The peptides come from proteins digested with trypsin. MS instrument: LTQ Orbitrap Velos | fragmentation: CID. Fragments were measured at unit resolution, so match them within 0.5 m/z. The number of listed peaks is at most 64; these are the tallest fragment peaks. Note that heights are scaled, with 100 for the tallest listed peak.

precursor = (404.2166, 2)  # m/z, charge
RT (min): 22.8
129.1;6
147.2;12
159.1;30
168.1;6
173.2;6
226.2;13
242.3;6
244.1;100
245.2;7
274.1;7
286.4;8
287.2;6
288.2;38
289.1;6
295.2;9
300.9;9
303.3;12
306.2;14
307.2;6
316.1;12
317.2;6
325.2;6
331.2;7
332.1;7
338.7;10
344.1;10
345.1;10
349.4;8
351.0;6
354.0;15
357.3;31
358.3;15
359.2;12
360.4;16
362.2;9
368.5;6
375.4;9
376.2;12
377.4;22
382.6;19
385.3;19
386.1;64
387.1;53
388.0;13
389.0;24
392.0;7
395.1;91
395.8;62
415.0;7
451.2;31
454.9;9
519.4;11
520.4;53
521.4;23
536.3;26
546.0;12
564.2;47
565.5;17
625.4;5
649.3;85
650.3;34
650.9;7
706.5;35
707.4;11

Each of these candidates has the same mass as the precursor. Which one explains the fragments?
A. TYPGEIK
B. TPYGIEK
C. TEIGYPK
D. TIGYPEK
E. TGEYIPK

E
The b and y ions that match come to 5 for A, 5 for B, 7 for C, 4 for D and 12 for E.

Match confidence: 0.99
Peak labels: y1 147.2; y2 244.1; y3 357.3; y4 520.4; y5 649.3; y5++ 325.2; y6 706.5; y6++ 354.0; b2 159.1; b3 288.2; b4 451.2; b5 564.2; y1-H2O 129.1; y2-H2O 226.2; a5 536.3; precursor-H2O++ 395.1; y4 isotope 521.4; y5 isotope 650.3; y6 isotope 707.4